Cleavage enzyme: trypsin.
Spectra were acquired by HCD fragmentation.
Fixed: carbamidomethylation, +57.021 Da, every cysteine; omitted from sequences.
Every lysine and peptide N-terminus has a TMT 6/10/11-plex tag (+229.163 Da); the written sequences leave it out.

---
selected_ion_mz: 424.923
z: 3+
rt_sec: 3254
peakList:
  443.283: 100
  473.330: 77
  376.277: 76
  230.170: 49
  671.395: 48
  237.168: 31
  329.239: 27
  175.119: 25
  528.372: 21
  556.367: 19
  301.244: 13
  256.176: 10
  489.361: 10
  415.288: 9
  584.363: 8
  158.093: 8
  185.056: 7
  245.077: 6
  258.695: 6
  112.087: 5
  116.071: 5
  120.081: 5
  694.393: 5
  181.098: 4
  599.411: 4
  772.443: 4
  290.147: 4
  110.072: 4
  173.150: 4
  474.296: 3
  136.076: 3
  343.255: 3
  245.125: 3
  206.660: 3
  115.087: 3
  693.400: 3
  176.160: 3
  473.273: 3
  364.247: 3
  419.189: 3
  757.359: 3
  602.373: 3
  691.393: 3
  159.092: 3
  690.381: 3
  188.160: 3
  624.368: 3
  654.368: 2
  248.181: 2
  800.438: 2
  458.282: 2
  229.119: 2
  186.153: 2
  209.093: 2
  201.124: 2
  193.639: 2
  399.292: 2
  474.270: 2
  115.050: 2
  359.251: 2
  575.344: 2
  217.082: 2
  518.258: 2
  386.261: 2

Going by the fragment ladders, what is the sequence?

Charge 3+ and m/z 424.923 put the neutral mass of the precursor at 1271.747 Da.

From a start of water plus a proton (19.018), the y ions read from the C-terminal end:
y1 376.277: +357.259 = K(+229.16)
y2 473.330: +97.053 = P
y3 602.373: +129.043 = E
Taking the last y ion from MH+ leaves 670.38 = an unresolved gap

b ions in order from the N-terminus, measured from a proton (1.007):
b1 329.239: +328.232 = V with the terminal +229.16
b2 443.283: +114.044 = N
b3 556.367: +113.084 = L/I
b4 671.395: +115.028 = D
b5 800.438: +129.043 = E
Final b -> MH+ less water: 454.31 = possibly K(+229.16) + P

The peptide matched here is VNIDEPK; its mass is calculated as 1271.749 Da. The ladders do not distinguish L from I.

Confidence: 98%
Annotated peaks:
m/z 201.12: ID-CO internal
m/z 217.08: DE-CO internal
m/z 229.12: ID internal
m/z 230.17: cleaved tag
m/z 237.17: y2++
m/z 245.08: DE internal
m/z 301.24: a1
m/z 329.24: b1
m/z 359.25: y1-NH3
m/z 376.28: y1
m/z 415.29: a2
m/z 443.28: b2
m/z 473.33: y2
m/z 528.37: a3
m/z 556.37: b3
m/z 584.36: y3-H2O
m/z 602.37: y3
m/z 654.37: b4-NH3
m/z 671.40: b4
m/z 772.44: a5
m/z 800.44: b5